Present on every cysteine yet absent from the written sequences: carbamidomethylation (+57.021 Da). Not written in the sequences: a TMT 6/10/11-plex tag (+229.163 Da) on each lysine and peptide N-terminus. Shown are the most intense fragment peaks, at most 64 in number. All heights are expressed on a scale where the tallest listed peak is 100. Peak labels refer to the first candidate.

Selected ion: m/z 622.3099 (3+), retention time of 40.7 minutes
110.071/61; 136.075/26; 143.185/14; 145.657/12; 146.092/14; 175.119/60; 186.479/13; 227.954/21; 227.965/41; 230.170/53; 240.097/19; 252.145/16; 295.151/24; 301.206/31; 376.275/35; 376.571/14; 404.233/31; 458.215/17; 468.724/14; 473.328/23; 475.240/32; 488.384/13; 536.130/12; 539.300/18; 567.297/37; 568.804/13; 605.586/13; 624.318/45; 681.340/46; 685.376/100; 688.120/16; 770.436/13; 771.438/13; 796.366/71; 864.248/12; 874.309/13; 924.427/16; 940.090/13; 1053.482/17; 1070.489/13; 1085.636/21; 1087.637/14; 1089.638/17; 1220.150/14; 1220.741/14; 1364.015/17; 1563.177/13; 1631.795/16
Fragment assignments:
- 175.119: y1
- 475.240: y3
- 685.376: y5
- 404.233: b2
- 567.297: b3
- 624.318: b4
- 681.340: b5
- 796.366: b6
- 924.427: b7
- 295.151: y2-17
- 458.215: y3-17
- 539.300: a3
- 110.071: imm H
- 136.075: imm Y
- 230.170: whole tag
Proposed peptides: {"SSYGGDQQQPIYHR": "99%"}
PTMs: only the fixed ones
Formula: C78[13C]4H122N23[15N]O26
Monoisotopic mass: 1863.9067 Da
Error: +0.6 ppm
Bonds covered: 9 of 13
Measured neutral mass: 1863.908 Da
Order not fixed by the main ion series: S1-S2, P10-I11, Y12-H13

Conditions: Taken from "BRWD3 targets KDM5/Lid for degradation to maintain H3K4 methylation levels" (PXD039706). The analysed material came from Drosophila melanogaster. Sample details: material: embryos; time: 18-24 h after egg laying; extract: anti-HA immunoprecipitation; mixed conditions: BRWD3-HA IP and Oregon-R control IP, 3 replicates each. Proteins were proteolysed with trypsin. Precursors were fragmented using HCD; instrument: Orbitrap Fusion.